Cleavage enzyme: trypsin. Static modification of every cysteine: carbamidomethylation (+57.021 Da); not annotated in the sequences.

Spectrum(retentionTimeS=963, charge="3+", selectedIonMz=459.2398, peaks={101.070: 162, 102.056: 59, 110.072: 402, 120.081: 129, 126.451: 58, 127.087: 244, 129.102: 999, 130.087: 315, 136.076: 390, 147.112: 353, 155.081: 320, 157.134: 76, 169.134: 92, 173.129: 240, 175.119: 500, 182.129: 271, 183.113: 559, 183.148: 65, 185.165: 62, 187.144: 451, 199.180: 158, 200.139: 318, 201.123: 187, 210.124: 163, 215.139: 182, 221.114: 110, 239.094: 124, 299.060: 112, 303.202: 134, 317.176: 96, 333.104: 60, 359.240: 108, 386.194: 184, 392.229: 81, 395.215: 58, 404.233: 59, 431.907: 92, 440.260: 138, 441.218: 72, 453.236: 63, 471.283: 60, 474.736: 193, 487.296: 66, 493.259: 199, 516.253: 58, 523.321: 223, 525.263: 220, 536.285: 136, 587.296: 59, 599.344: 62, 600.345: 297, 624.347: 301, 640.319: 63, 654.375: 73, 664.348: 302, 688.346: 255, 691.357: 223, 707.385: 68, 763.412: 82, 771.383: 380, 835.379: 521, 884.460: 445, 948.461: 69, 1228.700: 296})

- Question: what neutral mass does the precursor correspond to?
  The expression (m/z − 1.00728) × 3 evaluates to 1374.698 Da.

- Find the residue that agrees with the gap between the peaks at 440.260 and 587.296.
  The peaks are 147.036 apart, matching methionine (M) with oxidation with residue mass 147.035.

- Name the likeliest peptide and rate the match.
  QVVTLM[+15.9949]TM[+15.9949]HGVK 0.99

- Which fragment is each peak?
  a1 101.070
H immonium 110.072
y1-18 129.102
y1-17 130.087
y1 147.112
a2 200.139
b2-18 210.124
y3 303.202
y4 440.260
precursor-18^3 453.236
y8^2 474.736
y9-64^2 493.259
y9-18^2 516.253
b5-18 523.321
y9^2 525.263
y5 587.296
y6-64 624.347
y6 688.346
y7-64 771.383
y7 835.379
y8-64 884.460
y8 948.461

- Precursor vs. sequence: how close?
  Using the theoretical m/z of 459.2406, one obtains an error of -1.7 ppm.

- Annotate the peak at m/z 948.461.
  m/z 948.461 corresponds to y8, i.e. the last 8 residues (LMTMHGVK), charge 1+.